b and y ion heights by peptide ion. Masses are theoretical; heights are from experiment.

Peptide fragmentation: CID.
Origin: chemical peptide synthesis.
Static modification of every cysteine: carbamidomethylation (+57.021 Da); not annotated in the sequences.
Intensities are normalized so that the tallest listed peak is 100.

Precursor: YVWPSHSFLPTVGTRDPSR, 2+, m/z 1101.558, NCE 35
359.204 59 y3
449.218 1 b3
474.231 3 y4
543.289 1 y10^2
546.271 1 b4
559.277 1 b9^2
630.332 1 y5
633.303 2 b5
658.327 1 b11^2
673.365 1 y12^2
731.379 1 y6
736.372 2 b13^2
770.362 3 b6
785.410 3 y14^2
786.896 2 b14^2
788.401 4 y7
857.394 3 b7
877.453 17 y16^2
887.469 2 y8
922.460 4 b16^2
970.492 6 y17^2
970.986 10 b17^2
988.517 3 y9
1004.462 4 b8
1014.502 2 b18^2
1020.026 1 y18^2
1085.570 12 y10
1117.547 7 b9
1198.654 2 y11
1315.647 1 b11
1345.722 1 y12
1414.715 5 b12
1432.754 4 y13
1471.737 1 b13
1572.785 1 b14
1728.886 4 b15
1753.898 2 y16
1843.913 100 b16

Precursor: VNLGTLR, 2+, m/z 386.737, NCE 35
175.119 4 y1
214.119 62 b2
280.182 3 y5^2
288.203 6 y2
327.203 34 b3
337.203 4 y6^2
389.251 1 y3
446.272 82 y4
485.272 1 b5
559.356 100 y5
598.356 1 b6
673.399 12 y6

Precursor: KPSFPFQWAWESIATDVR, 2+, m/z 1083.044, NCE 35
313.187 1 b3
389.214 3 y3
460.255 12 b4
490.262 6 y4
538.772 1 y9^2
545.279 1 b9^2
557.308 1 b5
561.299 18 y5
574.291 1 y10^2
638.319 1 b10^2
667.330 1 y11^2
674.383 8 y6
704.377 8 b6
731.360 1 y12^2
746.356 1 b12^2
761.415 48 y7
802.898 2 b13^2
804.894 2 y13^2
832.435 13 b7
838.417 1 b14^2
853.420 19 y14^2
890.458 31 y8
926.954 22 y15^2
946.454 3 b16^2
970.471 10 y16^2
995.989 2 b17^2
1018.515 41 b8
1018.997 41 y17^2
1076.537 17 y9
1089.552 4 b9
1147.574 62 y10
1275.631 11 b10
1333.654 60 y11
1404.674 20 b11
1461.712 18 y12
1491.706 4 b12
1604.790 12 b13
1608.781 10 y13
1675.827 6 b14
1705.833 100 y14
1776.874 4 b15
1852.902 24 y15
1891.901 72 b16
1939.934 26 y16
1990.970 5 b17

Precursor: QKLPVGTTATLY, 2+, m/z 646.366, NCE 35
182.081 5 y1
257.161 4 b2
295.165 29 y2
312.197 1 b6^2
370.245 27 b3
396.213 7 y3
413.245 1 b8^2
448.764 3 b9^2
467.250 6 y4
467.298 6 b4
499.287 30 b10^2
555.830 100 b11^2
566.366 12 b5
568.298 12 y5
582.337 1 y11^2
623.388 4 b6
669.345 2 y6
724.435 9 b7
726.367 16 y7
825.435 7 y8
825.483 7 b8
896.520 9 b9
922.488 49 y9
997.568 30 b10
1035.572 28 y10
1110.652 30 b11

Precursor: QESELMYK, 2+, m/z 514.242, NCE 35
147.113 3 y1
258.108 9 b2
277.654 1 y4^2
310.176 83 y2
342.175 1 y5^2
345.140 1 b3
385.691 17 y6^2
441.217 100 y3
450.213 1 y7^2
474.183 2 b4
554.301 92 y4
587.267 1 b5
683.343 19 y5
718.308 2 b6
770.375 51 y6
881.371 3 b7
899.418 3 y7

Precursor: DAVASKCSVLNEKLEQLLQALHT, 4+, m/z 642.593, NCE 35
187.071 3 b2
257.124 9 y2
285.156 3 y5^2
286.140 11 b3
341.698 9 y6^2
357.177 5 b4
370.208 9 y3
398.240 4 y7^2
410.187 4 b8^2
431.922 1 y11^3
441.246 19 y4
444.209 4 b5
459.721 8 b9^2
462.269 2 y8^2
468.238 2 b13^3
512.951 4 y13^3
516.263 13 b10^2
569.304 78 y5
572.304 5 b6
573.285 5 b11^2
583.332 16 y10^2
583.668 16 y15^3
591.633 35 b16^3
612.679 15 y16^3
629.328 36 b17^3
647.380 1 y11^2
682.388 25 y6
701.853 4 b13^2
708.721 6 y18^3
709.709 18 b19^3
732.334 5 b7
758.395 5 b14^2
761.411 67 y20^3
768.923 44 y13^2
795.472 14 y7
816.769 22 b22^3
819.367 5 b8
822.917 16 b15^2
825.465 49 y14^2
886.946 67 b16^2
918.435 18 b9
918.515 18 y16^2
923.531 2 y8
943.488 100 b17^2
998.530 1 y17^2
1000.030 11 b18^2
1031.519 2 b10
1052.573 1 y9
1062.578 1 y18^2
1099.578 3 b20^2
1145.562 1 b11
1165.658 1 y10
1224.649 1 b22^2
1274.604 1 b12

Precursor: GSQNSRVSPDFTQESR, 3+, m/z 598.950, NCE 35
175.119 1 y1
196.100 1 y3^2
260.130 1 y4^2
262.151 9 y2
273.119 1 b3
310.654 3 y5^2
315.651 1 b6^2
365.186 3 b7^2
384.188 5 y6^2
387.162 2 b4
391.194 20 y3
408.702 28 b8^2
441.701 1 y7^2
457.228 4 b9^2
474.194 2 b5
490.228 100 y8^2
514.741 9 b10^2
519.252 18 y4
533.744 25 y9^2
583.278 5 y10^2
588.276 24 b11^2
620.300 23 y5
630.295 19 b6
638.799 9 b12^2
661.328 5 y11^2
702.829 5 b13^2
704.844 16 y12^2
729.364 14 b7
761.866 53 y13^2
767.350 26 b14^2
767.368 26 y6
810.866 3 b15^2
816.396 51 b8
825.895 18 y14^2
882.395 7 y7
979.448 40 y8
1028.476 4 b10
1066.480 4 y9
1165.548 1 y10
1175.544 2 b11
1276.592 1 b12

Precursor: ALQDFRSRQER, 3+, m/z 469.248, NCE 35
152.584 1 y2^2
175.119 19 y1
185.128 8 b2
294.664 2 y4^2
304.162 3 y2
313.187 4 b3
338.180 10 y5^2
416.231 4 y6^2
428.214 19 b4
432.220 10 y3
487.762 5 b8^2
489.765 100 y7^2
547.279 11 y8^2
551.791 5 b9^2
575.282 1 b5
588.321 2 y4
611.308 29 y9^2
616.313 53 b10^2
667.850 4 y10^2
675.353 3 y5
731.383 1 b6
818.416 1 b7
831.454 1 y6
974.517 1 b8
1231.618 1 b10

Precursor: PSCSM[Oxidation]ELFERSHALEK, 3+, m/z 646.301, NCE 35
185.092 1 b2
195.123 1 y3^2
276.155 6 y2
299.171 3 y5^2
345.123 4 b3
389.239 8 y3
420.738 6 y7^2
432.155 3 b4
460.277 8 y4
485.259 3 y8^2
558.793 16 y9^2
579.190 25 b5
597.336 19 y5
615.336 48 y10^2
670.784 8 b11^2
679.857 7 y11^2
684.367 6 y6
708.233 10 b6
739.314 17 b12^2
753.375 19 y12^2
774.832 24 b13^2
796.891 37 y13^2
821.317 6 b7
831.374 24 b14^2
840.469 5 y7
876.906 84 y14^2
895.895 50 b15^2
920.422 100 y15^2
968.385 3 b8
969.511 3 y8
1097.428 1 b9
1116.580 7 y9
1229.664 1 y10
1253.529 1 b10
1358.706 1 y11
1477.620 1 b12

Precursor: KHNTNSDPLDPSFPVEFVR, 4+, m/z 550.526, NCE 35
161.089 1 b4^3
175.119 1 y1
199.103 1 b5^3
211.132 1 y3^2
228.114 1 b6^3
241.130 1 b4^2
266.161 1 b2
266.456 1 b7^3
274.187 1 y2
275.653 1 y4^2
298.151 1 b5^2
325.187 1 y5^2
336.502 1 b9^3
373.713 80 y6^2
380.204 1 b3
399.180 3 b7^2
407.195 1 b11^3
421.256 7 y3
436.206 3 b12^3
447.248 22 y7^2
447.707 22 b8^2
481.252 1 b4
485.228 2 b13^3
490.764 1 y8^2
504.249 2 b9^2
517.579 8 b14^3
539.290 6 y9^2
550.298 1 y4
550.602 1 b15^3
561.762 6 b10^2
593.616 4 b16^3
595.295 1 b5
596.803 1 y10^2
610.289 1 b11^2
642.639 1 b17^3
649.367 7 y5
653.805 16 b12^2
675.662 3 b18^3
682.327 1 b6
691.001 1 y18^3
701.872 1 y12^2
727.339 100 b13^2
746.420 39 y6
759.385 1 y13^2
775.865 1 b14^2
797.354 1 b7
802.901 1 y14^2
825.400 3 b15^2
889.921 1 b16^2
893.488 2 y7
894.406 1 b8
910.447 1 y16^2
967.468 1 y17^2
980.520 1 y8
1007.490 1 b9
1012.989 1 b18^2
1077.573 1 y9
1122.517 1 b10